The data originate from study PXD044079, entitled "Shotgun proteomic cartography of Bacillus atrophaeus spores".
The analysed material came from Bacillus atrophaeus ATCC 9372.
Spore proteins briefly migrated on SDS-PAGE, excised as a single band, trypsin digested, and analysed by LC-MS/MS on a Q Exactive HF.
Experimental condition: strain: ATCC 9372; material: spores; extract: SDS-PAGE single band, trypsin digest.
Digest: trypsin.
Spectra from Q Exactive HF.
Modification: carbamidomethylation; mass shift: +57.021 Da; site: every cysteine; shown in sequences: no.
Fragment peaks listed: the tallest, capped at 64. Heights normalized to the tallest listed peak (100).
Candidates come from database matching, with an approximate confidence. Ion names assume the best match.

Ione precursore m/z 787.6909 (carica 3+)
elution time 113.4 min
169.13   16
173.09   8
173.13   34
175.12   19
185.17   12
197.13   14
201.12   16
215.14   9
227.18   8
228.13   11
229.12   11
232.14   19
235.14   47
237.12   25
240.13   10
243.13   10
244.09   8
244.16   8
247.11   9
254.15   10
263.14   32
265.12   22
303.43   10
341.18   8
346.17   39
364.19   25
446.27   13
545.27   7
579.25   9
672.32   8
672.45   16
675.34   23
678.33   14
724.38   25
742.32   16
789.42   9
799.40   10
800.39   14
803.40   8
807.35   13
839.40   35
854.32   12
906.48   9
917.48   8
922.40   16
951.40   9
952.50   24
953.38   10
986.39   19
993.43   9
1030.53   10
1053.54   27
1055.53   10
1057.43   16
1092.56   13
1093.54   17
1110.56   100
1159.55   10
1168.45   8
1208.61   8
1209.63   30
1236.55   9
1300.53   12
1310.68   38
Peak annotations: 175.12: y_1+ +R, 579.25: y_4+ +M[Oxidation]QE, 742.32: y_5+ +Y, 986.39: y_7+ +DE, 1057.43: y_8+ +A, 1300.53: y_10+ +DQ, 265.12: b_2+ +TY, 364.19: b_3+ +V, 678.33: y_5-CH4SO+, 854.32: y_6-NH3+, 922.40: y_7-CH4SO+, 993.43: y_8-CH4SO+, 1168.45: y_9-NH3+, 247.11: b_2-H2O+, 346.17: b_3-H2O+, 1159.55: b_10-NH3+, 237.12: a_2+
Best candidate: TYVNVEEILDQADEYM[Oxidation]QER
Probability: 0.90
Precursor error: +1.3 ppm | Intensity explained: 26% | Protein: Spore photoproduct lyase (BATR1942_04730, A0ABM5LVC8) | Protein positions: 112-130